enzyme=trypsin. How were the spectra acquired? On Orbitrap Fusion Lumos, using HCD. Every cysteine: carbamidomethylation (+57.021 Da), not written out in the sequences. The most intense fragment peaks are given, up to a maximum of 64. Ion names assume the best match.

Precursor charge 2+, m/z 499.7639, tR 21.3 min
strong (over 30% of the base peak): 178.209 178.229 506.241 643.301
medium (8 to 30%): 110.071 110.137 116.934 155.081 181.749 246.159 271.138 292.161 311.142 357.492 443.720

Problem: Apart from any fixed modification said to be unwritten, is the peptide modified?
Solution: Yes. The peptide carries the following: a diglycine remnant of ubiquitin on K2.

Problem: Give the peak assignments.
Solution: 110.071 = imm. H | 246.159 = y2 | 506.241 = y4 | 643.301 = y5

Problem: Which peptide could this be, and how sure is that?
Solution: LK(gg)HMEAR, 99%